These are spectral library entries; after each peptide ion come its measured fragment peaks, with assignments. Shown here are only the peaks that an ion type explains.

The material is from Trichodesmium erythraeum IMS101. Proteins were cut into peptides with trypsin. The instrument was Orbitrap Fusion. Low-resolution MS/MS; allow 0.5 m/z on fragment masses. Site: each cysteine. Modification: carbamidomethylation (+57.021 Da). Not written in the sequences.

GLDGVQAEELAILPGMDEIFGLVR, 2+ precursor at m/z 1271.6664
```
m/z 171.06 ab 17 ion b2,
m/z 274.16 ab 11 ion y2,
m/z 286.05 ab 16 ion b3,
m/z 370.24 ab 11 ion y3-NH3,
m/z 444.38 ab 16 ion y4,
m/z 570.23 ab 15 ion b6,
m/z 591.23 ab 14 ion y5,
m/z 704.30 ab 17 ion y6,
m/z 833.43 ab 68 ion y7,
m/z 834.46 ab 24 ion y7 13C,
m/z 948.48 ab 15 ion y8,
m/z 984.36 ab 13 ion a10,
m/z 994.49 ab 12 ion b10-H2O,
m/z 1065.41 ab 30 ion b11-H2O,
m/z 1136.46 ab 27 ion y10,
m/z 1233.56 ab 100 ion y11,
m/z 1346.73 ab 36 ion y12,
m/z 1530.79 ab 44 ion y14,
m/z 1531.79 ab 17 ion y14 13C
```
Posterior probability: 99%

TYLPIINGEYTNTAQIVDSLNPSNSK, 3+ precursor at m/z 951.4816
```
m/z 234.17 ab 14 ion y2,
m/z 237.14 ab 64 ion a2,
m/z 265.10 ab 57 ion b2,
m/z 331.18 ab 9 ion y3-NH3,
m/z 348.19 ab 14 ion y3,
m/z 435.27 ab 11 ion y4,
m/z 514.28 ab 14 ion y5-H2O,
m/z 532.28 ab 100 ion y5,
m/z 533.28 ab 43 ion y5 13C,
m/z 588.23 ab 13 ion b5,
m/z 629.26 ab 14 ion y6-NH3,
m/z 646.30 ab 30 ion y6,
m/z 701.35 ab 13 ion b6,
m/z 759.40 ab 12 ion y7,
m/z 797.40 ab 10 ion b7-H2O,
m/z 846.46 ab 20 ion y8,
m/z 961.39 ab 43 ion y9,
m/z 962.39 ab 24 ion y9 13C,
m/z 1060.48 ab 40 ion y10,
m/z 1061.45 ab 22 ion y10 13C,
m/z 1173.50 ab 17 ion y11,
m/z 1174.55 ab 16 ion y11 13C,
m/z 1301.61 ab 12 ion y12
```
Posterior probability: 99%